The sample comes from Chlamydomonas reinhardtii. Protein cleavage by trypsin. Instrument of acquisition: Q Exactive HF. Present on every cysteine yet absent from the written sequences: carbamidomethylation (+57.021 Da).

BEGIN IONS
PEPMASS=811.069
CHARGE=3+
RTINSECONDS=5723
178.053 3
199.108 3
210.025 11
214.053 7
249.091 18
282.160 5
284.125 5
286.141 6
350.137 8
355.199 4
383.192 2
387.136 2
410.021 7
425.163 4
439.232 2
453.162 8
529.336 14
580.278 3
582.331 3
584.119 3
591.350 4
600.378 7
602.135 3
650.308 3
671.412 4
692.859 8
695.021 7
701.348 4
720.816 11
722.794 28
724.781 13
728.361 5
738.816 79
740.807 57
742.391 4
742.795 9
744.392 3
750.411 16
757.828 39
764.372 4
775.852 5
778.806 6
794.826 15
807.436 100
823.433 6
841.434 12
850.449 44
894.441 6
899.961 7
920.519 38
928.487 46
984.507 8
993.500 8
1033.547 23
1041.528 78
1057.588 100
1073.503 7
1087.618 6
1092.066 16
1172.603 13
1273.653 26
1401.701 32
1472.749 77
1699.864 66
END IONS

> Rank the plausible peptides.
1. TM(ox)TPEGVGGIAQTN(deam)HLGPYTLTR [0.99]

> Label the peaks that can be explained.
- 750.411: y6
- 807.436: y7
- 920.519: y8
- 1057.588: y9
- 1172.603: y10
- 1273.653: y11
- 1401.701: y12
- 701.348: y12^2
- 1472.749: y13
- 1699.864: y16
- 850.449: y16^2
- 899.961: y17^2
- 928.487: y18^2
- 1041.528: y20^2
- 1092.066: y21^2
- 249.091: b2
- 350.137: b3
- 692.859: y12-17^2
- 728.361: y13-17^2
- 841.434: y16-18^2
- 984.507: y19-17^2
- 286.141: b3-64
- 383.192: b4-64
- 199.108: internal TP
- 284.125: internal PEG

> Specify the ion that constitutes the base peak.
The m/z 807.436 peak is y7, meaning the last 7 residues (GPYTLTR), charge 1+.